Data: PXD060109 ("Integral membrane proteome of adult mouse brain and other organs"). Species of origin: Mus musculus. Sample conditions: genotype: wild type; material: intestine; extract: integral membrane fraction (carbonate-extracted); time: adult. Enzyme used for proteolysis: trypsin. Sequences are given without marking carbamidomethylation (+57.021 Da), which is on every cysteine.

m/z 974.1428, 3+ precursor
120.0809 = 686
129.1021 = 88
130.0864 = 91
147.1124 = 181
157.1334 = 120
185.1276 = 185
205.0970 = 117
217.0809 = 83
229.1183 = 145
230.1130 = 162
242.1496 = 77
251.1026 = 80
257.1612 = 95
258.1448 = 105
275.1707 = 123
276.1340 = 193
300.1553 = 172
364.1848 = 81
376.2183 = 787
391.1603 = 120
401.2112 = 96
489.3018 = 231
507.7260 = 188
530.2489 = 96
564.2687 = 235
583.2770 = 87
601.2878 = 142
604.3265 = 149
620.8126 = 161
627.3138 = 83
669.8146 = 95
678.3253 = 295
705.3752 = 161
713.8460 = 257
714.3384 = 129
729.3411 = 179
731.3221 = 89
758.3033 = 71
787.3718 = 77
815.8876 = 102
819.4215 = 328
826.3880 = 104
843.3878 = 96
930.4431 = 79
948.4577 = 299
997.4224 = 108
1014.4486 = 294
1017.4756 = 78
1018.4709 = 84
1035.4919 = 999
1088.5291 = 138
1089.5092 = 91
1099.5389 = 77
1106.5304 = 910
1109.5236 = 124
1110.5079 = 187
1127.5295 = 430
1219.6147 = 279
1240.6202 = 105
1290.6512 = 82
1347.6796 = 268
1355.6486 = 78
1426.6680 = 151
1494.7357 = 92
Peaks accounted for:
  147.1124 y1 +K
  275.1707 y2 +Q
  376.2183 y3 +T
  489.3018 y4 +I
  604.3265 y5 +D
  705.3752 y6 +T
  819.4215 y7 +N
  948.4577 y8 +E
  1035.4919 y9 +S
  1106.5304 y10 +A
  1219.6147 y11 +L
  1290.6512 y12 +A
  1347.6796 y13 +G
  1494.7357 y14 +F
  185.1276 b2 +LA
  530.2489 b5 +TDE
  601.2878 b6 +A
  729.3411 b7 +Q
  843.3878 b8 +N
  1014.4486 b10 +NG
  1127.5295 b11 +L
  1240.6202 b12 +I
  1355.6486 b13 +D
  1426.6680 b14 +A
  129.1021 y1-H2O
  130.0864 y1-NH3
  257.1612 y2-H2O
  258.1448 y2-NH3
  401.2112 y7-H2O++
  930.4431 y8-H2O
  1017.4756 y9-H2O
  1018.4709 y9-NH3
  1088.5291 y10-H2O
  1089.5092 y10-NH3
  583.2770 b6-H2O
  997.4224 b10-NH3
  1109.5236 b11-H2O
  1110.5079 b11-NH3
  157.1334 a2
  1099.5389 a11
  205.0970 FG internal
  217.0809 TD internal
  229.1183 ID internal
  230.1130 TQ internal
  242.1496 GAL internal
  276.1340 AFG internal
  300.1553 IDA internal
  391.1603 DAFG internal
  120.0809 Imm-F
ID: LATDEAQNNGLIDAFGALASENTDITQK
Assignment confidence: near certain, 99%
Error: -1.1 ppm; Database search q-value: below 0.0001; From protein: Chloride channel accessory 4B (Clca4b, Q3UW98); Species: Mus musculus; Observed mass: 2919.407 Da; Residues the ladder does not order: L1-A2, T3-E5, N9-G10